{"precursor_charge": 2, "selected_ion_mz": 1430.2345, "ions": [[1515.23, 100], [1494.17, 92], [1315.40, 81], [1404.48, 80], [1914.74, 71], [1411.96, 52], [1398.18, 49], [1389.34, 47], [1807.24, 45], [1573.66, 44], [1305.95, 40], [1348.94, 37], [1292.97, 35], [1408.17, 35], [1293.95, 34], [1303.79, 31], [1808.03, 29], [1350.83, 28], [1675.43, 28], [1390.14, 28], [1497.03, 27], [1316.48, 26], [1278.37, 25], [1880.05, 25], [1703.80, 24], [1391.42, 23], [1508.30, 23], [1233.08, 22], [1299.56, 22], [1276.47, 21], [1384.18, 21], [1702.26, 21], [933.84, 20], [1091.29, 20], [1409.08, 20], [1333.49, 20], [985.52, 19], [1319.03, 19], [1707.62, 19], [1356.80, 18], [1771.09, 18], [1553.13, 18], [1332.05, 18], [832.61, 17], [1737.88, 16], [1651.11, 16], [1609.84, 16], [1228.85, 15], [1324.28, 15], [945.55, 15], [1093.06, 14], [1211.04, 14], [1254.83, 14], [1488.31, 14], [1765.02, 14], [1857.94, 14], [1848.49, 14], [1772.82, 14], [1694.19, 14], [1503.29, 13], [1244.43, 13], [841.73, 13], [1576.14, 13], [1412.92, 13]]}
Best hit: DAVEVLDVIVGVDDLDSATTAAAAYIPR
Certainty: high, 90%
Elemental formula: C125H203N31O45 | Theoretical neutral mass: 2858.4549 Da | Intensity explained: 1% | Cleavages seen: 1 of 27 | Neutral mass: 2858.454 Da
Peak labels:
- y8, 832.61

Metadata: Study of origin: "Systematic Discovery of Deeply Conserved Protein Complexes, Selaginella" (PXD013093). organism=Selaginella moellendorffii. Sample details: run type: fraction series; material: green tissue; extract: native protein extract, size exclusion chromatography; fraction: SEC fraction 23. The digesting enzyme was trypsin. Acquisition was done on Orbitrap Fusion Lumos. Fragment masses are of low resolution, good to about 0.5 m/z.